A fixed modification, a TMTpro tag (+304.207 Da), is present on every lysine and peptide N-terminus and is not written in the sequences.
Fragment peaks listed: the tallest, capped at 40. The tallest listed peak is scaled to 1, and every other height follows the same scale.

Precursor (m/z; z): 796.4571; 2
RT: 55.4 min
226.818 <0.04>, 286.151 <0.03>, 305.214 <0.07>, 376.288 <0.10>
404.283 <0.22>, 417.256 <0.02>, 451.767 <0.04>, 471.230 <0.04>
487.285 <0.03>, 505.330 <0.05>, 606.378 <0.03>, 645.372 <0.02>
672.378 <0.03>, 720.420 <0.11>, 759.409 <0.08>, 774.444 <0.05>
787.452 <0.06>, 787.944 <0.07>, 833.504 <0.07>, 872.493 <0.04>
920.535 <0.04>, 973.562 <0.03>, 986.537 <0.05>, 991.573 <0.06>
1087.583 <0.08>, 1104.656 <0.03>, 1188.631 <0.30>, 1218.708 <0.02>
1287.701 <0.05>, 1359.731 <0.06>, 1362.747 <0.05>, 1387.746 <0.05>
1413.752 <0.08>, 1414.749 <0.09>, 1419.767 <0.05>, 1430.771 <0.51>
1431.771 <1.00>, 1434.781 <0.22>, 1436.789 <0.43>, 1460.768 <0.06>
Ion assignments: 672.38 -> y6; 759.41 -> y7 +S; 872.49 -> y8 +I; 986.54 -> y9 +N; 1087.58 -> y10 +T; 1188.63 -> y11 +T; 404.28 -> b1 +V; 505.33 -> b2 +T; 606.38 -> b3 +T; 720.42 -> b4 +N; 833.50 -> b5 +I; 920.54 -> b6 +S; 991.57 -> b7 +A; 1104.66 -> b8 +L; 1218.71 -> b9 +N; 286.15 -> y2-NH3; 471.23 -> y4-NH3; 973.56 -> b7-H2O; 376.29 -> a1; 787.45 -> precursor-H2O^2+; 787.94 -> precursor-NH3^2+; 305.21 -> cleaved tag
Best candidate: VTTNISALNAQR (50%) / VTTNISAINAQR (50%)
The sequence fits with Ile and with Leu.

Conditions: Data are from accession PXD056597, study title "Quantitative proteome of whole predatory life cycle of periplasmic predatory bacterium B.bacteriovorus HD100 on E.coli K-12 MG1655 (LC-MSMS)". Source species: Bdellovibrio bacteriovorus HD100. Experimental condition: strain: HD100 and K-12 MG1655; material: cell pellet; genotype: wild type; medium: Ca/HEPES buffer. Digestion enzyme: trypsin. Analysis was carried out on Orbitrap Fusion Lumos.